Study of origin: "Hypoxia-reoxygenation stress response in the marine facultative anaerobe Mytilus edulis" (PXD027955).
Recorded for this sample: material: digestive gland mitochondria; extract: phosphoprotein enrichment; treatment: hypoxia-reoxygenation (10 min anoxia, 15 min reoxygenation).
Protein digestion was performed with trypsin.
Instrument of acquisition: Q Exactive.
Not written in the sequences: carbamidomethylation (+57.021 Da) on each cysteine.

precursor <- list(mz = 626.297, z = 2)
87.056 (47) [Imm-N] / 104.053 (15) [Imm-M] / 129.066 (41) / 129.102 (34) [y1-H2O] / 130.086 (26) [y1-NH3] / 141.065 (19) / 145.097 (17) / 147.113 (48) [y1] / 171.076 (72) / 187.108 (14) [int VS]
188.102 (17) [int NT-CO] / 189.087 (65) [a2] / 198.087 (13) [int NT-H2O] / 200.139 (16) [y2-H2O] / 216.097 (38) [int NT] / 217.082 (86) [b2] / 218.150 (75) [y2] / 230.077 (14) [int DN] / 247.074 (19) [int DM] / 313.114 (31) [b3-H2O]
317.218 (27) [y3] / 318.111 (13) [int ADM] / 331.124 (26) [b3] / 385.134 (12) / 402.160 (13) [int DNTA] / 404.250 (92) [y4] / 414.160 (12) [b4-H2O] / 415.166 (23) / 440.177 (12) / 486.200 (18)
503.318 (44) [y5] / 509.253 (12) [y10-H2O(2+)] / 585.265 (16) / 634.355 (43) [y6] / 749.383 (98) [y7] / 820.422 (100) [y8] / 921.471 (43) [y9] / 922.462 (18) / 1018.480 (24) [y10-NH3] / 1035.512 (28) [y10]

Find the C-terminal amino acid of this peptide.
It is lysine (K).

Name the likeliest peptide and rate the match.
TDNTADMVSVAK, firm, 99%

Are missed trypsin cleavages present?
Zero.

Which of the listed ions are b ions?
b2 and b3.

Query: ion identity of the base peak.
Peak at m/z 820.422, assigned y8: the last 8 residues (ADMVSVAK), charge 1+.

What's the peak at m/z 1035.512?
The ion observed at m/z 1035.512 is y10. It represents the last 10 residues (NTADMVSVAK), charge 1+.